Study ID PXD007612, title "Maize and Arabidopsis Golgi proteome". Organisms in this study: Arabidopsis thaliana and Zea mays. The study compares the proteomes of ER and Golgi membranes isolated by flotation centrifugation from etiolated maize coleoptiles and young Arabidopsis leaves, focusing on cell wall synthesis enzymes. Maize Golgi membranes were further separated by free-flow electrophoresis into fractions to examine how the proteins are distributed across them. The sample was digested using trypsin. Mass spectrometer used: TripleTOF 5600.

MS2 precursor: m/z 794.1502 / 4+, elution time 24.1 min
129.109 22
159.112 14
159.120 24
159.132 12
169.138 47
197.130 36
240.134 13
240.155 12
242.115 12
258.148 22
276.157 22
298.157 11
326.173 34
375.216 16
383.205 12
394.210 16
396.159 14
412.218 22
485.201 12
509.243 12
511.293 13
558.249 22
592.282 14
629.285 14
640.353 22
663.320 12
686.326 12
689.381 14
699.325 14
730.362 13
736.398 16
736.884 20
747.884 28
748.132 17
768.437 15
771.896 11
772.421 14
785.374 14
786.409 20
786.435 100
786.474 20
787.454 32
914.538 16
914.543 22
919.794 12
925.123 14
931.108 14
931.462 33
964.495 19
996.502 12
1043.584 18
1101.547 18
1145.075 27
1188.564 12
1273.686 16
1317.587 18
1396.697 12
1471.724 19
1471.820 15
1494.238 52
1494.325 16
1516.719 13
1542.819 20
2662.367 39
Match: SVPVEGGSTASTTEAEKAPTTEEKPSGAVVEK, probability 0.90
Mods: none
Formula: C133H221N35O54
Theoretical neutral mass: 3172.5623 Da
Mass error: +3.0 ppm
Intensity explained: 46%
Bond coverage: 14 of 31
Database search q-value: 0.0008
Order taken from the database: S1-V2, P3-V4, G6-A10, T12-K17, P19-T20, T21-E22, S26-V29, E31-K32
Assignments:
129.109 22 none
159.112 14 a2+
159.120 24 none
159.132 12 none
169.138 47 none
197.130 36 none
240.134 13 none
240.155 12 none
242.115 12 int PSG
258.148 22 y2-H2O+
276.157 22 y2+
298.157 11 none
326.173 34 int PVE
375.216 16 y3+
383.205 12 none
394.210 16 none
396.159 14 none
412.218 22 int PSGAV
485.201 12 none
509.243 12 none
511.293 13 int PSGAVV
558.249 22 int PTTEE
592.282 14 none
629.285 14 none
640.353 22 none
663.320 12 none
686.326 12 int PTTEEK
689.381 14 y7+
699.325 14 none
730.362 13 none
736.398 16 y14++
736.884 20 none
747.884 28 none
748.132 17 none
768.437 15 y8-H2O+
771.896 11 y15++
772.421 14 none
785.374 14 none
786.409 20 none
786.435 100 y8+
786.474 20 none
787.454 32 none
914.538 16 y9+
914.543 22 none
919.794 12 none
925.123 14 none
931.108 14 y28+++
931.462 33 none
964.495 19 none
996.502 12 y30+++
1043.584 18 y10+
1101.547 18 y21++
1145.075 27 y22++
1188.564 12 none
1273.686 16 y12+
1317.587 18 none
1396.697 12 none
1471.724 19 y14+
1471.820 15 none
1494.238 52 y30++
1494.325 16 none
1516.719 13 none
1542.819 20 y15+
2662.367 39 y27+